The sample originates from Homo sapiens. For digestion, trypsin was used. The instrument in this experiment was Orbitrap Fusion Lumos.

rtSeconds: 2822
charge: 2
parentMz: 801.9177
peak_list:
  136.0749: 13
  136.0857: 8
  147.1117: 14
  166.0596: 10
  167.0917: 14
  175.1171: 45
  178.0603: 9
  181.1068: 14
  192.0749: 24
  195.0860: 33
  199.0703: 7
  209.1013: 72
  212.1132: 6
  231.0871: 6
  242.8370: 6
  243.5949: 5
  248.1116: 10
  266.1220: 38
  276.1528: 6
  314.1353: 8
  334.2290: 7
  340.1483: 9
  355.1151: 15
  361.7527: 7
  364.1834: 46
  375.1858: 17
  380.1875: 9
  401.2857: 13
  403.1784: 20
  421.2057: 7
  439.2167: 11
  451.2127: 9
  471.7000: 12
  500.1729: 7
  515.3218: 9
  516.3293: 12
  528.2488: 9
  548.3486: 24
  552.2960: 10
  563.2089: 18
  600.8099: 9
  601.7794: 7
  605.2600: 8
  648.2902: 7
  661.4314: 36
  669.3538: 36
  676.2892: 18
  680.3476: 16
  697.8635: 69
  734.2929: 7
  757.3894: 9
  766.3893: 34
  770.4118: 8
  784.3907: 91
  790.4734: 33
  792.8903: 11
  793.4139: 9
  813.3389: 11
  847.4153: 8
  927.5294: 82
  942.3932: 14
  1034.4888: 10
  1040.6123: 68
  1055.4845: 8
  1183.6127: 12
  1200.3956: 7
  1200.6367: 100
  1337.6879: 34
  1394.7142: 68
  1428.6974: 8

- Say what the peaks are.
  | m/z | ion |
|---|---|
| 167.0917 | internal-HG-CO |
| 175.1171 | y1 |
| 181.1068 | a2 |
| 195.0860 | internal-HG |
| 209.1013 | b2 |
| 248.1116 | b3-H2O |
| 266.1220 | b3 |
| 355.1151 | internal-GHC(+57.02) |
| 375.1858 | a4 |
| 380.1875 | internal-LHE |
| 401.2857 | y3 |
| 403.1784 | b4 |
| 471.7000 | b8(2+) |
| 548.3486 | y4 |
| 563.2089 | b5 |
| 601.7794 | b10(2+) |
| 661.4314 | y5 |
| 669.3538 | y10(2+) |
| 676.2892 | b6 |
| 697.8635 | y11(2+) |
| 757.3894 | y12-H2O(2+) |
| 766.3893 | y12(2+) |
| 790.4734 | y6 |
| 813.3389 | b7 |
| 927.5294 | y7 |
| 942.3932 | b8 |
| 1040.6123 | y8 |
| 1055.4845 | b9 |
| 1183.6127 | y9-NH3 |
| 1200.6367 | y9 |
| 1337.6879 | y10 |
| 1394.7142 | y11 |
| 1428.6974 | b12 |

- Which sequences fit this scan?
  AHGHC(+57.02)LHEIFLLR (almost certain, 99%)